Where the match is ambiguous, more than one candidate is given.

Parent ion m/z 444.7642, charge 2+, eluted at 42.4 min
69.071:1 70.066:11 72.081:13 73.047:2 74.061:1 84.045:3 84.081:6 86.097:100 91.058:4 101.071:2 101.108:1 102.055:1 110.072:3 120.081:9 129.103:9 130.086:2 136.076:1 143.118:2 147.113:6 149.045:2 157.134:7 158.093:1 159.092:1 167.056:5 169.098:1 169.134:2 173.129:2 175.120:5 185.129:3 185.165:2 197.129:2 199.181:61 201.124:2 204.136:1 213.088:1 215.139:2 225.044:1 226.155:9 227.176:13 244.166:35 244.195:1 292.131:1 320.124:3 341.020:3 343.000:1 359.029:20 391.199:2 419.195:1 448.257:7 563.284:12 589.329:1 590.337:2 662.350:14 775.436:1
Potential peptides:
1) LIVN[+0.9840]GFPK (prob. 99%)
Modifications: deamidation on N4
Calculated mass: 887.5117 Da
Explained intensity: 77%
Bonds covered: 6 of 7
Neutral mass: 887.514 Da
Peak identities:
86.10,imm(L/I)
199.18,a2
244.17,y2
662.35,y6
227.18,b2
72.08,imm(V)
563.28,y5
70.07,imm(P)
120.08,imm(F)
129.10,y1-H2O
226.16,y2-H2O
448.26,y4
84.08,imm(K-NH3)
147.11,y1
320.12,N[+0.9840]GF internal
130.09,y1-NH3
419.20,VN[+0.9840]GF internal
775.44,y7
101.11,imm(K)

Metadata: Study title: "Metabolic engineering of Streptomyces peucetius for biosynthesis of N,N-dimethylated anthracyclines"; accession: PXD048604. The sample is from Streptomyces peucetius subsp. caesius. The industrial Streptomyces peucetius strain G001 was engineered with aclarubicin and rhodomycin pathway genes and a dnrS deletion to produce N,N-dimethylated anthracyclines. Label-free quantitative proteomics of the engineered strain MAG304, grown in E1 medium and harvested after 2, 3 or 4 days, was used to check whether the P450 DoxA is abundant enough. The protease here was trypsin. Fragmentation was carried out by HCD, with Q Exactive HF as the instrument.